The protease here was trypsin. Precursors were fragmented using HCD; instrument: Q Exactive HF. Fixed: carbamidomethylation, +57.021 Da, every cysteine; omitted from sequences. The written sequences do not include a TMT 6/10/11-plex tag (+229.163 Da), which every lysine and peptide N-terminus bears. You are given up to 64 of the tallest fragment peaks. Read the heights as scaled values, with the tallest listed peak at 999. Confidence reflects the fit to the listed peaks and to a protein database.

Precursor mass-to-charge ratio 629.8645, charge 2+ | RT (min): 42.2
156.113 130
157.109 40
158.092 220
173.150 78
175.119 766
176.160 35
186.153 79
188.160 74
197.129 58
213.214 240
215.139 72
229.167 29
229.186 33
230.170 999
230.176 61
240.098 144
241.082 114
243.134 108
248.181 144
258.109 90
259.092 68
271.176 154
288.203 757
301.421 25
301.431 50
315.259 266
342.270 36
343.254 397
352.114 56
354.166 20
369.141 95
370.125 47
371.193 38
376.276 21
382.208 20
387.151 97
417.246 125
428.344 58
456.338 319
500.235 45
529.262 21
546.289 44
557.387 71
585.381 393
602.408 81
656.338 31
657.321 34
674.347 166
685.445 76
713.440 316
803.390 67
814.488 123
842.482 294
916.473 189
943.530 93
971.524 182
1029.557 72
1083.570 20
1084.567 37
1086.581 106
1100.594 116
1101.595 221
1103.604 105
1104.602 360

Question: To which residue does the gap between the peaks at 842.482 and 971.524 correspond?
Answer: A residue mass of 129.043, that of glutamate (E), matches the observed gap of 129.042.

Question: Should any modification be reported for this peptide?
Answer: Nope.

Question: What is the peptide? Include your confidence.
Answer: LLEQEEIR (0.99)

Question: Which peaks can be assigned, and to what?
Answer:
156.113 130 unassigned
157.109 40 y1-H2O
158.092 220 y1-NH3
173.150 78 unassigned
175.119 766 y1
176.160 35 unassigned
186.153 79 unassigned
188.160 74 unassigned
197.129 58 unassigned
213.214 240 unassigned
215.139 72 internal-LE-CO
229.167 29 unassigned
229.186 33 unassigned
230.170 999 tag ion
230.176 61 unassigned
240.098 144 internal-EQ-H2O
241.082 114 internal-EE-H2O
243.134 108 internal-LE
248.181 144 unassigned
258.109 90 internal-EQ
259.092 68 internal-EE
271.176 154 y2-NH3
288.203 757 y2
301.421 25 unassigned
301.431 50 unassigned
315.259 266 a1
342.270 36 unassigned
343.254 397 b1
352.114 56 unassigned
354.166 20 unassigned
369.141 95 internal-EQE-H2O
370.125 47 unassigned
371.193 38 internal-LEQ
376.276 21 unassigned
382.208 20 unassigned
387.151 97 internal-EQE
417.246 125 y3
428.344 58 a2
456.338 319 b2
500.235 45 internal-LEQE
529.262 21 y4-NH3
546.289 44 y4
557.387 71 a3
585.381 393 b3
602.408 81 unassigned
656.338 31 y5-H2O
657.321 34 y5-NH3
674.347 166 y5
685.445 76 a4
713.440 316 b4
803.390 67 y6
814.488 123 a5
842.482 294 b5
916.473 189 y7
943.530 93 a6
971.524 182 b6
1029.557 72 unassigned
1083.570 20 unassigned
1084.567 37 unassigned
1086.581 106 unassigned
1100.594 116 unassigned
1101.595 221 unassigned
1103.604 105 unassigned
1104.602 360 unassigned

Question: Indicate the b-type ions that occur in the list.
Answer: b1, b2, b3, b4, b5 and b6.